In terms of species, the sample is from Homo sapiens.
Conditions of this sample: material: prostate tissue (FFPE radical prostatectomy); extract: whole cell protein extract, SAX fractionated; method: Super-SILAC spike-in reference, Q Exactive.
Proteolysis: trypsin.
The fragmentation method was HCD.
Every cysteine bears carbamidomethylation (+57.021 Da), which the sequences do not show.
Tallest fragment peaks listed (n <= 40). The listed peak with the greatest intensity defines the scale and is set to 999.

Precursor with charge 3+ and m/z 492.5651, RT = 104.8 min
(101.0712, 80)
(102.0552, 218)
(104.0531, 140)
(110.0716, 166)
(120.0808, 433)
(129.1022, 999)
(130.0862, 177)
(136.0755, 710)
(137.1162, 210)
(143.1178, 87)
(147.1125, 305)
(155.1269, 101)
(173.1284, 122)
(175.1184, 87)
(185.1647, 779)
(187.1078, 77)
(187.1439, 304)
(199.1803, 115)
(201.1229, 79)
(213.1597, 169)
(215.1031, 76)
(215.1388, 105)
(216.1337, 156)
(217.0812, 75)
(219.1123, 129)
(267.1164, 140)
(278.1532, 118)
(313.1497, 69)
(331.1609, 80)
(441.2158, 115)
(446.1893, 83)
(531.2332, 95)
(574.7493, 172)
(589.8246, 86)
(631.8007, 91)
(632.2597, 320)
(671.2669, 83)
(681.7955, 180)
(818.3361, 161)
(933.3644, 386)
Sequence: LVDSKN[+0.9840]FDDYMK
How sure: firm
Alternatives: none close
Mods: deamidation on N6 | Molecular formula: C65H98N14O23S | Calculated mass: 1474.6650 Da | Share of listed intensity explained: 73% | Protein: Fatty acid-binding protein, heart (FABP3, P05413) | Residues: 11-22 | Species: Homo sapiens | Observed mass: 1474.673 Da | Order taken from the database: none
Peak labels: 129.1022 is y1-H2O; 185.1647 is a2; 136.0755 is Y immonium; 120.0808 is F immonium; 933.3644 is y7; 632.2597 is y10++; 147.1125 is y1; 681.7955 is y11++; 130.0862 is y1-NH3; 574.7493 is y9++; 213.1597 is b2; 818.3361 is y6; 216.1337 is SK internal; 104.0531 is M immonium; 278.1532 is y2; 441.2158 is y3; 531.2332 is y8++; 671.2669 is y5; 446.1893 is DSKN[+0.9840] internal; 331.1609 is DSK internal; 187.1078 is VD-CO internal; 215.1031 is VD internal; 313.1497 is DSK-H2O internal